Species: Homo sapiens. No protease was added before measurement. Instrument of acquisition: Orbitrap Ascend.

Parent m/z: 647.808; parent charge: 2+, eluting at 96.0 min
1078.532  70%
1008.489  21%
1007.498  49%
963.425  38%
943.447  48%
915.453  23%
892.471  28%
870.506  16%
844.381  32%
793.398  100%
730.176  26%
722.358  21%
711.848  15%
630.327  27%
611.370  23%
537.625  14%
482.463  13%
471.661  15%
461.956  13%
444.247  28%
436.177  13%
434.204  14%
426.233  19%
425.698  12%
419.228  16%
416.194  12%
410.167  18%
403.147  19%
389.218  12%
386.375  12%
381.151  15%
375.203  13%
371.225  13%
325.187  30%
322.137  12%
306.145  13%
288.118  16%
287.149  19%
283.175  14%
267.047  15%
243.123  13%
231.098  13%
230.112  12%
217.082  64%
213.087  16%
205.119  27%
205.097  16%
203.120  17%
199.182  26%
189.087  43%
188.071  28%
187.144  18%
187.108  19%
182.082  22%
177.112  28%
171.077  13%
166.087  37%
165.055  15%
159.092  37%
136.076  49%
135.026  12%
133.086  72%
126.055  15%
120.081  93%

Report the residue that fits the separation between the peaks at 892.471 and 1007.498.
Taking the difference yields 115.027, in agreement with aspartate (D), residue mass 115.027.

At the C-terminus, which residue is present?
The residue is phenylalanine (F).

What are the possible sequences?
1. SEADVADRVWF (0.99)

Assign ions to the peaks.
120.081 (immonium F) | 159.092 (immonium W) | 166.087 (y1) | 189.087 (a2) | 217.082 (b2) | 288.118 (b3) | 403.147 (b4) | 722.358 (y5) | 793.398 (y6) | 844.381 (b8) | 892.471 (y7) | 915.453 (a9) | 943.447 (b9) | 1007.498 (y8) | 1078.532 (y9)

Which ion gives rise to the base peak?
At m/z 793.398: y6, corresponding to the last 6 residues (ADRVWF), charge 1+.